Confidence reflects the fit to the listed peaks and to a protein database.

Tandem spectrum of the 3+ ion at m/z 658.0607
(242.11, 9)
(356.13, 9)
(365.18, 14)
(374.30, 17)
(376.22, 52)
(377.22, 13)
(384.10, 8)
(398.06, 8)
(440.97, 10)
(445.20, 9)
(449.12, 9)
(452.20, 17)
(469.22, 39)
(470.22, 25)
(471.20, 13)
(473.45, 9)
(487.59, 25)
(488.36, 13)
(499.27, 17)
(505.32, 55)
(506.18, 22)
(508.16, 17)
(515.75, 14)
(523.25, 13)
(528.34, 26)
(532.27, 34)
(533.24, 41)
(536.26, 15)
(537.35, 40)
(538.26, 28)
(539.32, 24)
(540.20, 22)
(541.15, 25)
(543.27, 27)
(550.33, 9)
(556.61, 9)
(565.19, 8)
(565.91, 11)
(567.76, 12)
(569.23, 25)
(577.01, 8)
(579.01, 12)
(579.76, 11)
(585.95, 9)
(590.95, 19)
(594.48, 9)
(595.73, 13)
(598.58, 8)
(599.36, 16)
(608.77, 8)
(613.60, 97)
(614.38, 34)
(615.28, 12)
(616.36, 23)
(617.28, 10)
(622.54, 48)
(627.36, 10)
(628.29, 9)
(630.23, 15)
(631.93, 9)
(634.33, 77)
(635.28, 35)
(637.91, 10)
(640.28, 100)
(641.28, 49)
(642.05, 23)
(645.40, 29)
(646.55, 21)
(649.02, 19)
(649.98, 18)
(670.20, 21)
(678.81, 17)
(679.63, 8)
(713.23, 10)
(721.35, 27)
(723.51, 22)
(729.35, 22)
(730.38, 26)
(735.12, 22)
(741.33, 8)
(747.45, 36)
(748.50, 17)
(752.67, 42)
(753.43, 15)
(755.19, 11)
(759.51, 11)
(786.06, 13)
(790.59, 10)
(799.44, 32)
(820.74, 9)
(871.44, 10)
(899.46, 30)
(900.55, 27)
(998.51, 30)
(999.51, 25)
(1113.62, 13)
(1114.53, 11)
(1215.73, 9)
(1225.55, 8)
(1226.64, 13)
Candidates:
- LQNIFLGLVNIIEEK[TMT6plex] (99%)
Mods: a TMT 6/10/11-plex tag on K15; Mass error: -0.2 ppm; Bonds covered: 11 of 14; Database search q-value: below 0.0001; Source protein: U2 snRNP-associated SURP motif-containing protein (U2SURP, O15042); Location: 671-685; Organism: Homo sapiens; Residues the ladder does not order: L1-Q2, G7-L8, N10-I11
Peak assignments:
b11(2+)	613.60
y3	634.33
y2	505.32
y1	376.22
y9(2+)	622.54
y11(2+)	752.67
y7(2+)	537.35
b4	469.22
y4	747.45
y3 M+1	635.28
b14(2+)	799.44
b8	899.46
b9	998.51
y4-NH3	730.38
b5 or y3-H2O	616.36
b6	729.35
y2 M+1	506.18
b4-NH3	452.20
y10(2+)	678.81
y4 M+1	748.50
y1 M+1	377.22
b2	242.11
b3	356.13

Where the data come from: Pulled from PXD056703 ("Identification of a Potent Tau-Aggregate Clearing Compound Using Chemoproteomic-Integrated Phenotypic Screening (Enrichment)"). Biological source: Homo sapiens. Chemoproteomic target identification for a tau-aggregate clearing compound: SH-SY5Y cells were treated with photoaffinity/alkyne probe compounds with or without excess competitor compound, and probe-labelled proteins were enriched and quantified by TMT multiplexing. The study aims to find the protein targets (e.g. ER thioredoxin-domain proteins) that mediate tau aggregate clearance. Conditions of this sample: strain: SH-SY5Y; material: cell lysate; extract: streptavidin enrichment of probe-labelled proteins. Digestion enzyme: trypsin. Fragmentation by CID; spectra measured on Orbitrap Fusion Lumos. Fragment masses are of low resolution, good to about 0.5 m/z.